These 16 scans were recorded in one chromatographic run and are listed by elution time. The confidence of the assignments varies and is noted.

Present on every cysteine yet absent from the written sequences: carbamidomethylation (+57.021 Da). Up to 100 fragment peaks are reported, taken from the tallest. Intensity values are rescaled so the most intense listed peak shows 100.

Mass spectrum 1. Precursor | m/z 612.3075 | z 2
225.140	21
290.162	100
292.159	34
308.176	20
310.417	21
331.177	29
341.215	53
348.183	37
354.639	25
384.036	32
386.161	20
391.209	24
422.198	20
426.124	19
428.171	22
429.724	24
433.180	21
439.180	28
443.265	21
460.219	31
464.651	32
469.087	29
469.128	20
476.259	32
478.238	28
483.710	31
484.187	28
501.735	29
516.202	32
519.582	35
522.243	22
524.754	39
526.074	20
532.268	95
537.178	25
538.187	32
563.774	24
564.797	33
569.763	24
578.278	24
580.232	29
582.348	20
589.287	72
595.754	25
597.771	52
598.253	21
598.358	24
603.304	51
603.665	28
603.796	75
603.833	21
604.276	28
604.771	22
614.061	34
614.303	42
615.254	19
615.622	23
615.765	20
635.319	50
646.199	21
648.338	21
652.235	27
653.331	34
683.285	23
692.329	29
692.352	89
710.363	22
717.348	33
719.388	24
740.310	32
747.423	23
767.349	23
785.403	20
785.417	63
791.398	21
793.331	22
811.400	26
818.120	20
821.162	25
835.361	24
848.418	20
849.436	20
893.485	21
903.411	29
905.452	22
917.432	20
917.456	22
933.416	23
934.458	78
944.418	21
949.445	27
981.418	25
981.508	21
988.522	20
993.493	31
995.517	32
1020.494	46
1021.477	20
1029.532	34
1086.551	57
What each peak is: y4 348.183, y6 532.268, y7 589.287, y9 785.417, y11 1029.532, y12 1086.551, b3 308.176, b5 522.243, b6 635.319, b7 692.352, b11 1020.494, b3-H2O 290.162, b9-H2O^2 429.724, b11-H2O^2 501.735, precursor-H2O^2 603.304, precursor-NH3^2 603.796, PSGSG internal 386.161
Suggested sequence: HGLMT[Dehydrated]LGPSGSGK
Confidence: 55%
Also possible: anything else (prob. 45%)

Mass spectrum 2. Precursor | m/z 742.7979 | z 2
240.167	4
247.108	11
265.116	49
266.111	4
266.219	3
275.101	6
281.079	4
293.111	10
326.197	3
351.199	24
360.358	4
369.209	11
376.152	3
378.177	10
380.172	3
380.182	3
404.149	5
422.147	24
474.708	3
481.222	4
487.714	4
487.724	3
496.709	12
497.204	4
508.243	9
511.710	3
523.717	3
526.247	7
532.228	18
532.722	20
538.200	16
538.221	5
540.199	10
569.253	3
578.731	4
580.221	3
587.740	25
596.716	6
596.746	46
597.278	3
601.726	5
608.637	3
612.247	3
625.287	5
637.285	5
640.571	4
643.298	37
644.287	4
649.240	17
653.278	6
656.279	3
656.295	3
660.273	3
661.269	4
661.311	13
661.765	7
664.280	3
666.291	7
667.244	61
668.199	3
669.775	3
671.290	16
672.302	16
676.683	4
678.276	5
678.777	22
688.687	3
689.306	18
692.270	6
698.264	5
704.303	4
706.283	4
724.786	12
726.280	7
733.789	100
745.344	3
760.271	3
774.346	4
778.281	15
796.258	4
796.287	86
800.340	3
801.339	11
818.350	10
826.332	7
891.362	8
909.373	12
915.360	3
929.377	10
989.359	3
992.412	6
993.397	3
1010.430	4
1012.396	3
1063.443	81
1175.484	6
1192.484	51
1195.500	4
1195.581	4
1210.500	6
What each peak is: no assignments
Suggested sequence: not identified

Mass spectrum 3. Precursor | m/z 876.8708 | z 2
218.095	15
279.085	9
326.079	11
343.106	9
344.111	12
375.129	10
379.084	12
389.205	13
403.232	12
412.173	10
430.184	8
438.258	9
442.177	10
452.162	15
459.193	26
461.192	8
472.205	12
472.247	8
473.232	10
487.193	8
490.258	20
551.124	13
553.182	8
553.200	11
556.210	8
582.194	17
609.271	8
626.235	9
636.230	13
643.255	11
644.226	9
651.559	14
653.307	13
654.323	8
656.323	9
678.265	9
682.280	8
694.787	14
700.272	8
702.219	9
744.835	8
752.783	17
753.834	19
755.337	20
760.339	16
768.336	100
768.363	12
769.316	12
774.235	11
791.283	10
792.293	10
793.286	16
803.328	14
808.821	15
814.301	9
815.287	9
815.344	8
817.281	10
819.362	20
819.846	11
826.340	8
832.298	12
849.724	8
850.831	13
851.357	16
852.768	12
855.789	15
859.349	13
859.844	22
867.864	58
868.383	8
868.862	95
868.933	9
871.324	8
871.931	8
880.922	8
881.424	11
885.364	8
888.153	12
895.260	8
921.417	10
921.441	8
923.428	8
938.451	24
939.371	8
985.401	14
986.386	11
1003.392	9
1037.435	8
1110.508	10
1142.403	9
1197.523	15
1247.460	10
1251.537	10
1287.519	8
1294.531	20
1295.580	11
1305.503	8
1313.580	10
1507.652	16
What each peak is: y3 403.232, y4 490.258, y5 653.307, y6 768.363, y7 881.424, y8 938.451, y10 1110.508, y11 1197.523, y12 1294.531, y14 1507.652, y15^2 819.846, b4 459.193, b5 556.210, b6 643.255, b7 700.272, b8 815.287, b10 985.401, y4-H2O 472.247, y4-NH3 473.232, y8-NH3 921.441, b3-NH3 343.106, b4-NH3 442.177, b6-NH3 626.235, a2 218.095, precursor-H2O^2 867.864
Suggested sequence: NMNVN[Ammonia-loss]SGDGIDYSQQK
Confidence: 35%
Also possible: NMN[Ammonia-loss]VNSGDGIDYSQQK (prob. 30%); N[Ammonia-loss]MNVNSGDGIDYSQQK (prob. 10%); anything else (prob. 25%)
These differ only in where the modification sits.

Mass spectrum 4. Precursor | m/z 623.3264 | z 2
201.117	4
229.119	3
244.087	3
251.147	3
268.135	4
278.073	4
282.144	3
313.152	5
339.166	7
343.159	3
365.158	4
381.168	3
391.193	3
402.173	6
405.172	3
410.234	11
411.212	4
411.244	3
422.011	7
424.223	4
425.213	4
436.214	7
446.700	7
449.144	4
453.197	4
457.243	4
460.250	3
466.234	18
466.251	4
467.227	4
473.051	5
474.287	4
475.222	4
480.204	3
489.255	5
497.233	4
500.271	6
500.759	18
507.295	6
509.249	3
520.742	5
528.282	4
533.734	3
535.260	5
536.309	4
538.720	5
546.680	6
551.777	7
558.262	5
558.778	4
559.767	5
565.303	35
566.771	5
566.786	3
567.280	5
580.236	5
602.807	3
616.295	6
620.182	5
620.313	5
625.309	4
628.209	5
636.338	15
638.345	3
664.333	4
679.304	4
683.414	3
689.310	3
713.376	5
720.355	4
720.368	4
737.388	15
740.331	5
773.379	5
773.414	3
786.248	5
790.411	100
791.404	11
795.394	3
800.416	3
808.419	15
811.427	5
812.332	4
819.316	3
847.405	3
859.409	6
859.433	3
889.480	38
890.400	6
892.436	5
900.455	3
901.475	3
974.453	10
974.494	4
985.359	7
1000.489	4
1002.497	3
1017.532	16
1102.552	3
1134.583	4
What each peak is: no assignments
Suggested sequence: unassigned

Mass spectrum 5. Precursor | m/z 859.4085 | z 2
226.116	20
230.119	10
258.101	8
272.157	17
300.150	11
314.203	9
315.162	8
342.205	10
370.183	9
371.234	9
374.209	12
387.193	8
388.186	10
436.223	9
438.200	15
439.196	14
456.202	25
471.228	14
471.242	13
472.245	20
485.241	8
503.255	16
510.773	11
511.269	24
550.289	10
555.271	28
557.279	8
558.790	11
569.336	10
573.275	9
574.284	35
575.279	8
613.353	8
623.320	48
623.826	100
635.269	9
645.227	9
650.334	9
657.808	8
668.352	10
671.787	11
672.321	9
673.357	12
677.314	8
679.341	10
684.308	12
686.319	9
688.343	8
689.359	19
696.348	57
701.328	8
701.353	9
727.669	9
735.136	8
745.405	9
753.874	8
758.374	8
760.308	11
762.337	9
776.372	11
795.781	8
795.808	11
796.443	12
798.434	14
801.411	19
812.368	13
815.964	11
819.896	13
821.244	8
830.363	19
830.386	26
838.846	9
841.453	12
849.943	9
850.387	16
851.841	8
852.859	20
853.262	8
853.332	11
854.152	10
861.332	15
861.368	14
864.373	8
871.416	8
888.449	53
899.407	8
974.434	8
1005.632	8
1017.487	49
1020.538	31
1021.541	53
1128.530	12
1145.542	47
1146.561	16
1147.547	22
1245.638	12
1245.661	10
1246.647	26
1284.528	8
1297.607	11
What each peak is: y3 374.209, y4 503.255, y5 574.284, y6 673.357, y7 801.411, y8 888.449, y9 1017.487, y10 1145.542, y10^2 573.275, b3 300.150, b4 387.193, b7 701.353, b8 830.386, y4-H2O 485.241, y5-NH3 557.279, y8-NH3 871.416, y8-NH3^2 436.223, y10-NH3 1128.530, y12-NH3^2 657.808, y13-NH3^2 701.328, b5-H2O 456.202, b6-H2O 555.271, b7-NH3 684.308, b8-H2O 812.368, b9-H2O 899.407, a3 272.157, SVQ internal 315.162
Suggested sequence: DALSSVQESQVAQ[Deamidated]QAR
Confidence: 90%
Also possible: DALSSVQESQVAQQ[Deamidated]AR (prob. 10%)
These differ only in where the modification sits.
Mods: deamidation on Q13
Intensity explained: 31%

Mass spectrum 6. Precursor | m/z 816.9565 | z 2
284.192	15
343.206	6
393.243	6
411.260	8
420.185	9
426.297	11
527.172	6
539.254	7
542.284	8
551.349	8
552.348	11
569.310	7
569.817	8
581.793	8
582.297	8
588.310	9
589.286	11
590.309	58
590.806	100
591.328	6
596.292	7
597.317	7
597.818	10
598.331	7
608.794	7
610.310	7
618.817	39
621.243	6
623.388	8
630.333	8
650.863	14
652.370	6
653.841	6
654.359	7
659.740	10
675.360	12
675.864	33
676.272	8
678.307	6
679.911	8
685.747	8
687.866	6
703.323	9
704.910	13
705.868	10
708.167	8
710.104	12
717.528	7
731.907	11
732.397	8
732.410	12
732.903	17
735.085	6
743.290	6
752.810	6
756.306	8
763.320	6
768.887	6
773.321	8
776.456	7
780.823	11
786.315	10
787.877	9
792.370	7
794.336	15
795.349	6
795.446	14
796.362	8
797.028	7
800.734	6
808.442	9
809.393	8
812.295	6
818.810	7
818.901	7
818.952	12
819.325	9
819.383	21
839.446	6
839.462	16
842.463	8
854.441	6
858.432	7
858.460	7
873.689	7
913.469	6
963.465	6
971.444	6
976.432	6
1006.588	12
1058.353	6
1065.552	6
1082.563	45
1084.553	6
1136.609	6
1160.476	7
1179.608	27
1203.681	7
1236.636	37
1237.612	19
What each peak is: no assignments
Suggested sequence: no peptide assigned

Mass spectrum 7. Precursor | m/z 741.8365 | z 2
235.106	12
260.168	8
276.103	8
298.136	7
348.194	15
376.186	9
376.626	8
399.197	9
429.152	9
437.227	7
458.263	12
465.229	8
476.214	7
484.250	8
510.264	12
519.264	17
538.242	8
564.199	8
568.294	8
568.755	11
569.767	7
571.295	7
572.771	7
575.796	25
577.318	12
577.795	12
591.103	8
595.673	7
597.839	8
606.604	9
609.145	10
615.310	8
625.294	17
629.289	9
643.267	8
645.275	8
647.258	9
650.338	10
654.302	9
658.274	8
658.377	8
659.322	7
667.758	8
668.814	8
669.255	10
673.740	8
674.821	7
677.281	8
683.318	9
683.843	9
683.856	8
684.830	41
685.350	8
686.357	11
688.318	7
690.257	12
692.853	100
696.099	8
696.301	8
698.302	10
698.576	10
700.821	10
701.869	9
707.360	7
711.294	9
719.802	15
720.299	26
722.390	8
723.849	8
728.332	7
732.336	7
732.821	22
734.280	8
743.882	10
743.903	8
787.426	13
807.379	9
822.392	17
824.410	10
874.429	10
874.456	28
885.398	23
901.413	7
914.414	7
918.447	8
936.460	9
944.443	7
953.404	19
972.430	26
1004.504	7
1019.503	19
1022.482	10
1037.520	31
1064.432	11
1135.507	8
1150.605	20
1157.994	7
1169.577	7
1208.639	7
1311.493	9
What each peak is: y5 643.267, y7 885.398, y8 972.430, y9 1135.507, b2 235.106, b3 348.194, b10 1169.577, y4-H3PO4 458.263, y4-H2O 538.242, y6-H3PO4 658.377, y7-H3PO4 787.426, y8-H3PO4 874.456, y9-H3PO4 1037.520, y9-H3PO4^2 519.264, y10-H3PO4 1150.605, y10-H3PO4^2 575.796, b7-H2O 822.392, precursor-H3PO4^2 692.853
Suggested sequence: SFLYSELSNKS[Phospho]K
Confidence: 85%
Also possible: SFLYSELS[Phospho]NKSK (prob. 10%)
These differ only in where the modification sits.
Mods: phosphorylation on S11
Intensity explained: 32%

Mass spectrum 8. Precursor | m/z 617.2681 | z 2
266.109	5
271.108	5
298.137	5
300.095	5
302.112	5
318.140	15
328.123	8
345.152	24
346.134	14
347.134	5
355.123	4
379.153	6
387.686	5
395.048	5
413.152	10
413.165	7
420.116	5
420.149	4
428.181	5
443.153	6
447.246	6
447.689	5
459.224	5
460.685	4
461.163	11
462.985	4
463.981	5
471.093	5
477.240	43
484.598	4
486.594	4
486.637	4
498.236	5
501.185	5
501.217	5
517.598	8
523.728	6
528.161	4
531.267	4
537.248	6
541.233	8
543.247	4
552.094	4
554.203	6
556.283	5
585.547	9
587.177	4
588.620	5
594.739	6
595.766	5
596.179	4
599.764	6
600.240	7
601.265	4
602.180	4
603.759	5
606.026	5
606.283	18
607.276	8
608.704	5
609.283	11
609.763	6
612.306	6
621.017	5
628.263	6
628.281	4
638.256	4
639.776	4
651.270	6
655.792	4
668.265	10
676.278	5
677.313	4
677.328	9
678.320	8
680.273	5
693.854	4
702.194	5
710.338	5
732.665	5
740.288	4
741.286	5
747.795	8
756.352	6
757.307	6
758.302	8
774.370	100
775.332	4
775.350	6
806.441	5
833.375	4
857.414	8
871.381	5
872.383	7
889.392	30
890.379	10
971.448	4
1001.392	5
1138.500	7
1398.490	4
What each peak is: y4 477.240, y5 606.283, y6 677.328, y7 774.370, y7^2 387.686, y8 889.392, b3 345.152, b6 628.263, b7 757.307, y4-H2O 459.224, y7-H2O 756.352, y8-H2O 871.381, b3-NH3 328.123, b4-NH3 443.153, b7-NH3 740.288, PAE internal 298.137, DPAE internal 413.165, PAEWG internal 541.233
Suggested sequence: T[Dehydrated]NFDPAEWGSK
Confidence: 85%
Also possible: anything else (prob. 15%)
Mods: dehydration on T1
Intensity explained: 39%

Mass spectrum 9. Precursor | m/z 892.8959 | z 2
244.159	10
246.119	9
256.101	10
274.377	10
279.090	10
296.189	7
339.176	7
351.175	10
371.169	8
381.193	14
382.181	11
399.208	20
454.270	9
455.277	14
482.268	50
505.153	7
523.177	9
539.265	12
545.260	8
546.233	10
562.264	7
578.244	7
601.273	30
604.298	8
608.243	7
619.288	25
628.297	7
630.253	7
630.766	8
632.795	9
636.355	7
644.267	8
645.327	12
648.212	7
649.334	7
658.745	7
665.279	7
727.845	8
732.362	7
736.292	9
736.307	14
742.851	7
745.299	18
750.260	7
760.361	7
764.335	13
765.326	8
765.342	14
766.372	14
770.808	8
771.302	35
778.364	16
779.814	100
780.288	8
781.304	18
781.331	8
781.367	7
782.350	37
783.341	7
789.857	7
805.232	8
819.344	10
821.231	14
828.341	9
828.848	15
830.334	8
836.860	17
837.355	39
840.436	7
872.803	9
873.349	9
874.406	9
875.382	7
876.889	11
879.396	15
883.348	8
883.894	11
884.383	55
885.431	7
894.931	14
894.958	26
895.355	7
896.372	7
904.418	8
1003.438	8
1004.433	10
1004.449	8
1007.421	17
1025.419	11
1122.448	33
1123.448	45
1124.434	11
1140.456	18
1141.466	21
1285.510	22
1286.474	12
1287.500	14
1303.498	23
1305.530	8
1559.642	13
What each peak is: y3 399.208, y4 562.264, y5 619.288, y6 782.350, y8 1007.421, y9 1122.448, y10 1285.510, y11^2 736.307, y12^2 779.814, b6 778.364, b8 1003.438, y3-H2O 381.193, y3-NH3 382.181, y5-H2O 601.273, y6-H2O 764.335, y6-NH3 765.326, y12-H2O^2 770.808, y12-NH3^2 771.302, b3-H2O 296.189, b4-H2O 482.268, b5-H2O 645.327, b6-H2O 760.361, b7-H2O 874.406, b7-NH3 875.382, precursor-H2O^2 883.894, precursor-NH3^2 884.383, b8 13C 1004.449, y9 13C 1123.448
Suggested sequence: LISWYDNE[Dehydrated]YGYSHR
Confidence: 50%
Also possible: LIS[Dehydrated]WYDNEYGYSHR (prob. 35%); anything else (prob. 15%)
These differ only in where the modification sits.

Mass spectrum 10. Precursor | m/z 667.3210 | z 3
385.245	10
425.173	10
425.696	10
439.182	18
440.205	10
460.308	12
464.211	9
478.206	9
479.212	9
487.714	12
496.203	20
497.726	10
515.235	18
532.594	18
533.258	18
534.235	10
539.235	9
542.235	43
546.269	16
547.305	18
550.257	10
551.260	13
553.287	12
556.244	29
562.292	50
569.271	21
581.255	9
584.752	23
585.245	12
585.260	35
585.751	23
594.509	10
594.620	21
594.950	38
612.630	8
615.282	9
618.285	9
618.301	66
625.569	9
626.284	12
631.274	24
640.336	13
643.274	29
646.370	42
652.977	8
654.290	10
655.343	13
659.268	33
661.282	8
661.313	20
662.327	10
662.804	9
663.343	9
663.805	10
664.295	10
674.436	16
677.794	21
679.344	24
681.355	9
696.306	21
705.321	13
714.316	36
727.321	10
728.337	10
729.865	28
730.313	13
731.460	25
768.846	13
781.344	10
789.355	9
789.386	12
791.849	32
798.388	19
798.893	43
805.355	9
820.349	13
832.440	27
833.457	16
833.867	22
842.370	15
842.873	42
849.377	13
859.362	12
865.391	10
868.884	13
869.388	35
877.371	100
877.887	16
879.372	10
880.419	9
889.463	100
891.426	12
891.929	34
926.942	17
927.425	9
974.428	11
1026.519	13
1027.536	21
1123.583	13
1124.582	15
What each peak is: y5 547.305, y6 646.370, y7 832.440, y8 889.463, y9 1026.519, y10 1123.583, y10^2 562.292, y12^2 679.344, y13^2 729.865, y14^2 798.388, y16^2 891.426, y16^3 594.620, y17^2 926.942, y17^3 618.301, b5 542.235, b6 643.274, b7 714.316, b8 877.371, b9 974.428, b9^2 487.714, b10^2 556.244, b11^2 584.752, b12^2 677.794, b13^2 727.321, b14^2 791.849, b15^2 842.370, b16^2 877.887, b17^2 927.425, y10-H2O^2 553.287, y14-H2O^2 789.386, b7-H2O 696.306, b8-H2O 859.362, b16-H2O^2 868.884, a6 615.282, a8 849.377, precursor-H2O^3 661.313, GEHT internal 425.173, y16^3 13C 594.950, y10 13C 1124.582
Suggested sequence: FAGEHTAYPHGWVETAVK
Confidence: 99%
Mods: none
Intensity explained: 52%

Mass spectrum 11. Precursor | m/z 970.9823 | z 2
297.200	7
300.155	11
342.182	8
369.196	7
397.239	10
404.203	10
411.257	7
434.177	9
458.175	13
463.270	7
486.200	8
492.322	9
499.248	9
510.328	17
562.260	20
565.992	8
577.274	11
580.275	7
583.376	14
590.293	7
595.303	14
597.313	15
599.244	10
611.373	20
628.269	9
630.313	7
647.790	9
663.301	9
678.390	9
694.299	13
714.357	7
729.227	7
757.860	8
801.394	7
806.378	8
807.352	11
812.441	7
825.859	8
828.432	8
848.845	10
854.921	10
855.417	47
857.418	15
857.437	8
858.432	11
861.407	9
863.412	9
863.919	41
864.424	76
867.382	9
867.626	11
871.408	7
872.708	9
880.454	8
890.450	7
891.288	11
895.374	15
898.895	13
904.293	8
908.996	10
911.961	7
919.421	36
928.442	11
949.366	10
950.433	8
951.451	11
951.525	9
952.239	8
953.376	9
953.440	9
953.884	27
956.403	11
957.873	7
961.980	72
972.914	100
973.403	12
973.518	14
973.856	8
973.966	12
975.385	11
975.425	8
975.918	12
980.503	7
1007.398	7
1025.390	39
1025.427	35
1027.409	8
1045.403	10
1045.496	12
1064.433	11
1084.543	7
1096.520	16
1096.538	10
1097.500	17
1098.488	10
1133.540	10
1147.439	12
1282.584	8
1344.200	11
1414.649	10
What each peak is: no assignments
Suggested sequence: no reliable match

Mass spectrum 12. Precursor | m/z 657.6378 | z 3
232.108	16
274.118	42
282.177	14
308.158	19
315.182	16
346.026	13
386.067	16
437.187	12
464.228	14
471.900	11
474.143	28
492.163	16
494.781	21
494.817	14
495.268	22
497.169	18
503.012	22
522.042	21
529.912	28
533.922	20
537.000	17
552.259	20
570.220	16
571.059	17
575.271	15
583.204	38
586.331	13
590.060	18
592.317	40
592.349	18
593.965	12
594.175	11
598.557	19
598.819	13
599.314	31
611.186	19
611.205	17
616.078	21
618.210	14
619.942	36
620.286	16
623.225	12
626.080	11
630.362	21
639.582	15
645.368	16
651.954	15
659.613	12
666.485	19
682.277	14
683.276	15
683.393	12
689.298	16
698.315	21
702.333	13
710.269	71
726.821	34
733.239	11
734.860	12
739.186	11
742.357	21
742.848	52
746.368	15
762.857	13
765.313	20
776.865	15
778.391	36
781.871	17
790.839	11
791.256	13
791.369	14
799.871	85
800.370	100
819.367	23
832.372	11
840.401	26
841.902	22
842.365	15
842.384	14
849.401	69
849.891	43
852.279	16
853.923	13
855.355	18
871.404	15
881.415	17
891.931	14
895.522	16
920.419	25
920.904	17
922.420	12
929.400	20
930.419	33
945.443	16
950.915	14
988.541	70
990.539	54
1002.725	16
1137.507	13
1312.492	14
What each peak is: y3 464.228, y4 592.317, y5 778.391, y7 988.541, y7^2 494.781, y9^2 598.819, y12^2 742.357, y13^2 799.871, y14^2 849.401, y15^2 929.400, b2 274.118, y13-NH3^2 791.369, y14-H2O^2 840.401, y15-H2O^2 920.419, y15-NH3^2 920.904, precursor-NH3^3 651.954, y13^2 13C 800.370
Suggested sequence: ICVN[Deamidated]GDDAHPLWKWMK
Confidence: 75%
Also possible: anything else (prob. 25%)

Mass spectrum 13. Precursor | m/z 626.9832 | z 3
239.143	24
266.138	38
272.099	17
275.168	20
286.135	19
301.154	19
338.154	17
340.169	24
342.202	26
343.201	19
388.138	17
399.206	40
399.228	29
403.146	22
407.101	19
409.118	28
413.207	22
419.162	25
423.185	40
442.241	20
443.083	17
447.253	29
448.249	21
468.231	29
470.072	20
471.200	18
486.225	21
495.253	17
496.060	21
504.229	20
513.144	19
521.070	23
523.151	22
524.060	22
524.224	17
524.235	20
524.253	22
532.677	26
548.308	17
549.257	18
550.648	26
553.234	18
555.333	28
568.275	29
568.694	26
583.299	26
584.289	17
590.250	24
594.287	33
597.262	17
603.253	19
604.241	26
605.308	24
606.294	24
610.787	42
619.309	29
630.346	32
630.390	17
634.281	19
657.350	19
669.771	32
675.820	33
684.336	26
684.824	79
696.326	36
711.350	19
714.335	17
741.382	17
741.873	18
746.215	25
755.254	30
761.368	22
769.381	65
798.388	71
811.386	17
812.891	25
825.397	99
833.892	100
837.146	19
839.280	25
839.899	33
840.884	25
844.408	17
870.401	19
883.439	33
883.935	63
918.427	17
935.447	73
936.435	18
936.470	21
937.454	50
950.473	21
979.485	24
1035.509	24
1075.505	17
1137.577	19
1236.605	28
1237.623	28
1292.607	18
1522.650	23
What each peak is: y2 275.168, y4 447.253, y5 548.308, y6 711.350, y7 798.388, y8 935.447, y8^2 468.231, y11 1236.605, y12^2 684.336, y14^2 769.381, y15^2 833.892, y16^2 883.439, b3 342.202, b4 399.228, y5-NH3^2 266.138, y8-NH3 918.427, y12-NH3^2 675.820, y15-NH3^2 825.397, SYTA internal 423.185, y16^2 13C 883.935
Suggested sequence: IVEGLMTTVHSYTATQK
Confidence: 99%
Mods: none
Intensity explained: 31%

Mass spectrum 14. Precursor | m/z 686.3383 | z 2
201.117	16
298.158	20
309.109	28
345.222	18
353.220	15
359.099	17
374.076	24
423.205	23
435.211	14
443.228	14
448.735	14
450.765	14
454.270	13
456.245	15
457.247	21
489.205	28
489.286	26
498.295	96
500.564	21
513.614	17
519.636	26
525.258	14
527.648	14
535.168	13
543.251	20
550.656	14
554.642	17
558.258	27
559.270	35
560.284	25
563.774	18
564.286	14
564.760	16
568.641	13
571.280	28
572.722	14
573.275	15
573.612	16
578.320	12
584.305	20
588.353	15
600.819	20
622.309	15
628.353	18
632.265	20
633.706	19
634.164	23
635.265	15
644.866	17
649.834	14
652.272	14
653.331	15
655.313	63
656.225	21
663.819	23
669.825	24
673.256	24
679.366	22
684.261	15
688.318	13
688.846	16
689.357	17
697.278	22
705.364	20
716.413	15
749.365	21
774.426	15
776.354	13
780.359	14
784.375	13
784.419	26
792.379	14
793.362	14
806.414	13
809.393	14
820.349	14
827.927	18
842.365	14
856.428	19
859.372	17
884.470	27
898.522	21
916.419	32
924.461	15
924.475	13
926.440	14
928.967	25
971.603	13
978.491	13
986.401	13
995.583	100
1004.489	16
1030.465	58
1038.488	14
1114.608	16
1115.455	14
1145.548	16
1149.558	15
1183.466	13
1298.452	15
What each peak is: y5 558.258, y6 655.313, y8 916.419, y9 1030.465, b4 456.245, b9 1038.488, y7-H2O 784.375, y10-NH3^2 563.774
Suggested sequence: DILNNFPHSIAM
Confidence: 50%
Also possible: anything else (prob. 50%)

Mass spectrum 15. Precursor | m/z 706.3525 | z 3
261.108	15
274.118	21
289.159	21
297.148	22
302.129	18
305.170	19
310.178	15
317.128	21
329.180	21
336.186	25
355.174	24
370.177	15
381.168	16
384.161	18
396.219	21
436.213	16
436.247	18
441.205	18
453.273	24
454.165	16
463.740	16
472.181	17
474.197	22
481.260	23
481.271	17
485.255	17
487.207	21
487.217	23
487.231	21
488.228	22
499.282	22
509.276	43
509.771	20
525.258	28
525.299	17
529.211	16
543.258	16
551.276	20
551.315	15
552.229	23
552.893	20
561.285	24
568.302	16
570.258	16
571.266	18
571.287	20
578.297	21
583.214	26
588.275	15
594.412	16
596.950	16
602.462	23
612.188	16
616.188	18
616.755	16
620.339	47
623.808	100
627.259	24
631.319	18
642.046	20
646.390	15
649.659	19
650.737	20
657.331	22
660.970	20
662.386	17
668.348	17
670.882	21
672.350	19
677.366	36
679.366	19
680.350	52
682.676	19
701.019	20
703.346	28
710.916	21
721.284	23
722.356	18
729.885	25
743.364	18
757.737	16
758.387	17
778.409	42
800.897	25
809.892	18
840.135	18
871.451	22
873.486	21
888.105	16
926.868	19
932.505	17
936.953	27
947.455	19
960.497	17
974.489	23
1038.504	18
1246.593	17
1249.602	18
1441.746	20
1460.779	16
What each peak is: y5 620.339, y6 677.366, y7 778.409, y10^2 509.276, y13 1246.593, y13^2 623.808, y14^2 680.350, y15^2 729.885, y16^2 809.892, y19^3 649.659, b5 499.282, b7 758.387, b8 871.451, y8-H2O 873.486, y15-NH3 1441.746, y16-H2O^2 800.897, b5-H2O 481.271, ITN internal 329.180, NLCV internal 487.231
Suggested sequence: GITNLCVIGGDGS[Dehydrated]LTGANLFR
Confidence: 15%
Also possible: GITNLCVIGGDGS[Dehydrated]LTGANIFR (prob. 15%); GITNLCVIGGD[Dehydrated]GSLTGANLFR (prob. 10%); anything else (prob. 60%)

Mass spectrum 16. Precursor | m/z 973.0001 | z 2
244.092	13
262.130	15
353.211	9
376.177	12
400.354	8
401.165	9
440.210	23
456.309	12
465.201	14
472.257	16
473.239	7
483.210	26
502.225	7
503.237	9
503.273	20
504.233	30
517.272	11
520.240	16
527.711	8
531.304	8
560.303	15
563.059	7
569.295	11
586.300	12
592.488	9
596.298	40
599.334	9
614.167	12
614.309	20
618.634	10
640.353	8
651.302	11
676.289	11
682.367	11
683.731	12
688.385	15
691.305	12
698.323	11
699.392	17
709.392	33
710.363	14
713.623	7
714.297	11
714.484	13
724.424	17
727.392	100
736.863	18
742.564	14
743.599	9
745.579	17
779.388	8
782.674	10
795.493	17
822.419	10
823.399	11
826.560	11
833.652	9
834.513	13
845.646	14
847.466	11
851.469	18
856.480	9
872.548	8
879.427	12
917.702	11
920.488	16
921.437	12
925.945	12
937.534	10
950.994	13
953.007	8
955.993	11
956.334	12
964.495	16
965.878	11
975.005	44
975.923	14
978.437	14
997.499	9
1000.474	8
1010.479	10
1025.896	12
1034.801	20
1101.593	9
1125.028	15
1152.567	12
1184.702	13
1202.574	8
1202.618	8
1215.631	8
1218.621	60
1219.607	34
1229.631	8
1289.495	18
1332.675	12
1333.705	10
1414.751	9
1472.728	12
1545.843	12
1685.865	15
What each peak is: y3 376.177, y4 504.233, y5 651.302, y6 822.419, y9 1218.621, y12 1545.843, y14^2 851.469, b2 244.092, b6 614.309, b7 727.392, b9 937.534, b5-H2O 483.210, b6-H2O 596.298, b7-H2O 709.392, b7-NH3 710.363, precursor-NH3^2 964.495
Suggested sequence: DQVGTLLPLWK[Carbamyl]FQNDK
Confidence: 85%
Also possible: anything else (prob. 15%)
Mods: carbamylation on K11
Intensity explained: 29%

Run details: Sample details: organism: Macaca fascicularis; material: sperm. Digestion was done with trypsin. Source instrument: timsTOF Pro.